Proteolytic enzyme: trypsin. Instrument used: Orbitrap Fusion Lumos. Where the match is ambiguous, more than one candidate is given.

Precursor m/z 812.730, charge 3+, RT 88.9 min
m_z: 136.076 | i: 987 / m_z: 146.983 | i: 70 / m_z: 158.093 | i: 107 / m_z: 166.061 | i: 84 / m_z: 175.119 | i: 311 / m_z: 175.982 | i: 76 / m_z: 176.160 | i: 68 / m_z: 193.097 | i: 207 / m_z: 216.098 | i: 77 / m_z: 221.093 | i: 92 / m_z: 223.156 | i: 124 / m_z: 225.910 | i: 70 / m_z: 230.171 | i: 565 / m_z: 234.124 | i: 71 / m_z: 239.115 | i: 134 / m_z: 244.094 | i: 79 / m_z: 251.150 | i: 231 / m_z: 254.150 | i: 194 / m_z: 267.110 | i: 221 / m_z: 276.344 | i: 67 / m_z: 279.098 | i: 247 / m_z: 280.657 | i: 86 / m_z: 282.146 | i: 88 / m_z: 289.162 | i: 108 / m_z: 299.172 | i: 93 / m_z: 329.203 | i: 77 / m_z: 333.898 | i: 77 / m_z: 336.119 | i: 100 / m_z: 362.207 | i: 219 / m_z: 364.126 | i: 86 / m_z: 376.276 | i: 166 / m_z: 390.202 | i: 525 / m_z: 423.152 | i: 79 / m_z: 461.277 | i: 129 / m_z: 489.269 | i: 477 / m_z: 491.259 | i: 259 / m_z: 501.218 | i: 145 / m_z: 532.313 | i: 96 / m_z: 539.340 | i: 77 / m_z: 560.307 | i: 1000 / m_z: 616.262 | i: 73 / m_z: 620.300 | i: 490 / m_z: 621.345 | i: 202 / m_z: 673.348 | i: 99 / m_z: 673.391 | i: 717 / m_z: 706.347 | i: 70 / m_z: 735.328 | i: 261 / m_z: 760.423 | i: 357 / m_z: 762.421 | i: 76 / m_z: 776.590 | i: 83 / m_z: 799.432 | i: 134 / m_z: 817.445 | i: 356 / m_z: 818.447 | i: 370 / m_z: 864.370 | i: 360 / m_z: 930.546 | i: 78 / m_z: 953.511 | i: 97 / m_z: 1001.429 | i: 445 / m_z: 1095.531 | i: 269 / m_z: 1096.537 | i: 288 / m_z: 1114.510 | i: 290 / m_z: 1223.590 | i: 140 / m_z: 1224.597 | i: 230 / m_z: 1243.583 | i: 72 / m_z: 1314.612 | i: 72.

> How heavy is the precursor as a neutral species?
2435.168 Da; that is (m/z − 1.00728) times 3.

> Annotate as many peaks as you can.
| m/z | ion |
|---|---|
| 175.12 | y1 +R |
| 289.16 | y2 +N |
| 491.26 | y4 +TT |
| 620.30 | y5 +E |
| 735.33 | y6 +D |
| 864.37 | y7 +E |
| 1001.43 | y8 +H |
| 501.22 | y8^2 |
| 1114.51 | y9 +L |
| 390.20 | b1 +(+229.16)-C(+57.02) |
| 489.27 | b2 +V |
| 560.31 | b3 +A |
| 673.39 | b4 +L |
| 760.42 | b5 +S |
| 817.45 | b6 +G |
| 1095.53 | b8 +YD |
| 1223.59 | b9 +Q |
| 158.09 | y1-NH3 |
| 799.43 | b6-H2O |
| 362.21 | a1 |
| 461.28 | a2 |
| 532.31 | a3 |
| 193.10 | int GY-CO |
| 216.10 | int TN |
| 221.09 | int GY |
| 223.16 | int LH-CO |
| 239.12 | int HE-CO |
| 244.09 | int DQ |
| 251.15 | int LH |
| 267.11 | int HE |
| 279.10 | int YD |
| 336.12 | int GYD |
| 423.15 | int SGYD |
| 136.08 | immonium Y |
| 230.17 | whole tag |
| 818.45 | b6 isotope |
| 1096.54 | b8 isotope |

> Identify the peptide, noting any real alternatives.
(+229.16)-C(+57.02)VALSGYDQVLHEDETTNR, 0.99